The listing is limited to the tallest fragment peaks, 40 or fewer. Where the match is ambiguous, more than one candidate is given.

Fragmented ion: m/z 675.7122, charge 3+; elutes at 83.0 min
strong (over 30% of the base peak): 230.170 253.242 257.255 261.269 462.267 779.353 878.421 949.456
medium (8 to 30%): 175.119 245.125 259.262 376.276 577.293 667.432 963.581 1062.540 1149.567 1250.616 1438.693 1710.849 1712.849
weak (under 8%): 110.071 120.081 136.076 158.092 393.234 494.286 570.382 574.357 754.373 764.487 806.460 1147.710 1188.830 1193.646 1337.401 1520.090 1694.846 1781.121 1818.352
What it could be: {"[TMT6plex]-K[TMT6plex]STTSLAVSDDSLSR": "confident, 99%"}
PTMs: a TMT 6/10/11-plex tag on the N-terminus and a TMT 6/10/11-plex tag on K1
Chemical formula: C79[13C]8H151N21[15N]2O31
Error: -0.4 ppm
Share of listed intensity explained: 46%
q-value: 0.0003
Species: Mytilus galloprovincialis
Residues whose order the peaks leave open: S2-T3, S9-D10, S12-S14
Matched peaks: {"175.12": "y1", "462.27": "y4", "577.29": "y5", "779.35": "y7", "878.42": "y8", "949.46": "y9", "1062.54": "y10", "1149.57": "y11", "1250.62": "y12", "1438.69": "y14", "963.58": "b5", "1147.71": "b7", "574.36": "b7^2", "158.09": "y1-NH3", "245.13": "y2-NH3", "230.17": "intact tag"}

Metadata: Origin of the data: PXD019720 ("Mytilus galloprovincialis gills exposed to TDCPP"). Organism: Mytilus galloprovincialis. Experimental condition: run type: fraction series; material: gills; mixed conditions: control, solvent control (acetone) and TDCPP 10 µg/L at 7 and 28 days; extract: high pH reversed-phase peptide fraction; fraction: fraction 5. The sample was digested using trypsin. Instrument | LTQ Orbitrap Elite.